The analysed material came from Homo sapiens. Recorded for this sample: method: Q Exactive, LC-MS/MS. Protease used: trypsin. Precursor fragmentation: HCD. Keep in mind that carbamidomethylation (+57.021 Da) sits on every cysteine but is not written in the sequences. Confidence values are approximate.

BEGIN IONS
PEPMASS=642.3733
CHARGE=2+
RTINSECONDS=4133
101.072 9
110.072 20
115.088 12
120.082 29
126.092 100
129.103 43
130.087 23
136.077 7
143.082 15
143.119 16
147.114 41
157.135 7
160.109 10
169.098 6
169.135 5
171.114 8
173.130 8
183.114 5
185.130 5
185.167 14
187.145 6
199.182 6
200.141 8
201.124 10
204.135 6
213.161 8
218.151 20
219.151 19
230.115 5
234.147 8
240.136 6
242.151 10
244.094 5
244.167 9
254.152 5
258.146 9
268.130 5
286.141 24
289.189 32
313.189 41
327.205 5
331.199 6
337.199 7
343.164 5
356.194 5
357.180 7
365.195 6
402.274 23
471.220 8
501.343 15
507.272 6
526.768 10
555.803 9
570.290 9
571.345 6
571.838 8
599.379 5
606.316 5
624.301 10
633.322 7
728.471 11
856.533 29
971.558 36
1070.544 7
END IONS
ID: [+42.0106]-AAKDGANIVIAAK, 0.95
Modified residues: acetylation on the N-terminus
Theoretical neutral mass: 1282.7245 Da
Error: +5.9 ppm
Backbone bonds with an ion: 8 of 12
Residues the ladder does not order: A1-K3, G5-A6, N7-I8
Explained peaks: [(129.103, "y1-H2O"), (130.087, "y1-NH3"), (147.114, "y1"), (200.141, "y2-H2O"), (201.124, "y2-NH3"), (218.151, "y2"), (244.094, "internal DGA"), (289.189, "y3"), (313.189, "b3"), (327.205, "internal NIV"), (356.194, "internal GANI"), (402.274, "y4"), (501.343, "y5"), (728.471, "y7"), (856.533, "y9"), (971.558, "y10")]